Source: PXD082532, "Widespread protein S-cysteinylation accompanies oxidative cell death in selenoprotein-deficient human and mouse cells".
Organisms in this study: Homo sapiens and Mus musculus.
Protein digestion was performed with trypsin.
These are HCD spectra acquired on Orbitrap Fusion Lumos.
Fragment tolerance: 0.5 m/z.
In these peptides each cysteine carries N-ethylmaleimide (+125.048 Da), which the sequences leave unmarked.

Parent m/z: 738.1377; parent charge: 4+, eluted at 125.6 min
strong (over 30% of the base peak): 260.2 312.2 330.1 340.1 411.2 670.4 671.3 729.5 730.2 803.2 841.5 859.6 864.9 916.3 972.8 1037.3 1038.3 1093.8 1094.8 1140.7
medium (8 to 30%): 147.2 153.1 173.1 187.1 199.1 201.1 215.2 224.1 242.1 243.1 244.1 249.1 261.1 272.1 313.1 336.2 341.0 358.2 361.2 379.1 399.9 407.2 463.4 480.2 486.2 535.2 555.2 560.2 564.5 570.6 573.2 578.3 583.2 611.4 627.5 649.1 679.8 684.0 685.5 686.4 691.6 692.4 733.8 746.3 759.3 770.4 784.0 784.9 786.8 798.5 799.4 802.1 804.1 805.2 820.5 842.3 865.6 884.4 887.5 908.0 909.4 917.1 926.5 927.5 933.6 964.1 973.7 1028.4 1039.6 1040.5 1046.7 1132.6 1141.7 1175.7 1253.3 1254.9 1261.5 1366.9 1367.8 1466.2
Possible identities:
  ECAN[Deamidated]GYLELLDHVLLTLQKPSPELK: 0.98
Chemical formula: C133H213N31O42S | Calculated mass: 2948.5205 Da | Error: +0.4 ppm | Share of listed intensity explained: 52% | Protein match: Talin-1 (TLN1, Q9Y490) | Location: 2242-2266
Matched peaks: y1 at 147.2, y2 at 260.2, a2 at 330.1, b2-H2O at 340.1, b2 at 358.2, y7++ at 399.9, b3-H2O at 411.2, y4 at 486.2, y5 at 573.2, b5-H2O at 583.2, y11++ at 627.5, y6 at 670.4, y6 iso1 at 671.3, y12++ at 684.0, y19+++ at 729.5, b6-H2O at 746.3, y7 at 798.5, y7 iso1 at 799.4, y14++ at 802.1, y21+++ at 803.2, y22+++ at 841.5, y15++ at 859.6, y23+++ at 864.9, y16++ at 916.3, y8 at 926.5, y8 iso1 at 927.5, y17++ at 972.8, y18++ at 1037.3, y9 at 1039.6, y9 iso1 at 1040.5, y19++ at 1093.8, y10 at 1140.7, y10 iso1 at 1141.7, y22++ at 1261.5, y12 at 1366.9, y12 iso1 at 1367.8